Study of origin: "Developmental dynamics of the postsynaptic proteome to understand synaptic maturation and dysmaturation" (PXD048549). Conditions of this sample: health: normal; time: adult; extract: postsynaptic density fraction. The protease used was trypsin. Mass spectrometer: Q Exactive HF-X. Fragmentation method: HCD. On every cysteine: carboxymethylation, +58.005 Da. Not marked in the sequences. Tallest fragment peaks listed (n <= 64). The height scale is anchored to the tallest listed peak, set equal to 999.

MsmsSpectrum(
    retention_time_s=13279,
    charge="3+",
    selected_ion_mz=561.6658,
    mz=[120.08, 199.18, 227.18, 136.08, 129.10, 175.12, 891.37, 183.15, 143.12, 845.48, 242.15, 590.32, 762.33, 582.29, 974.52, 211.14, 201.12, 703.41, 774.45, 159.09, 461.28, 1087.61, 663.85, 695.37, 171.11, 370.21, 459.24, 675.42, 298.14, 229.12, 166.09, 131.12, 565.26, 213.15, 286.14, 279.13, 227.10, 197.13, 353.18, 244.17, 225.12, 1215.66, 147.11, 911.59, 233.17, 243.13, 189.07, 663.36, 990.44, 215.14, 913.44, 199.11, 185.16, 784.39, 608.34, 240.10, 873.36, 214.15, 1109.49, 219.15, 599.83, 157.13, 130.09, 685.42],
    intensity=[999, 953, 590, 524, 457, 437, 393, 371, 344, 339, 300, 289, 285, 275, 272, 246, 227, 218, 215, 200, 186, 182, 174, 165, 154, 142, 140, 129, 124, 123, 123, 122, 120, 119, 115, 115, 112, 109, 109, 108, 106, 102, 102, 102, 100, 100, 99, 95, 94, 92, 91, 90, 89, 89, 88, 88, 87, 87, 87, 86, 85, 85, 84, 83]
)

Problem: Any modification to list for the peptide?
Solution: The answer is no.

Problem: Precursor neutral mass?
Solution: 1681.976 Da, found by subtracting 1.00728 from the m/z and multiplying the difference by 3.

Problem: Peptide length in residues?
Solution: Residue count: 15.

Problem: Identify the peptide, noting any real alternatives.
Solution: LLLQQLEAALETGKR (confident)

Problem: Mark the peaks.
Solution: 175.12: y1; 199.18: a2; 227.18: b2; 370.21: int LQQ; 461.28: y4; 590.32: y5; 599.83: y11-NH3 2+; 608.34: y11 2+; 663.36: y12-H2O 2+; 663.85: y12-NH3 2+; 703.41: y6; 774.45: y7; 845.48: y8; 974.52: y9; 1087.61: y10

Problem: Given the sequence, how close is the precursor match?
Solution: With a calculated m/z of 561.6648, the error comes to +1.7 ppm.

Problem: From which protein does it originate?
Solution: N-alpha-acetyltransferase 25, NatB auxiliary subunit (NAA25, F7IPZ6, Callithrix jacchus), residues 729 to 743.

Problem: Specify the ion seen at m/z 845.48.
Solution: m/z: 845.48 | Ion: y8 | Description: the last 8 residues (AALETGKR), charge 1+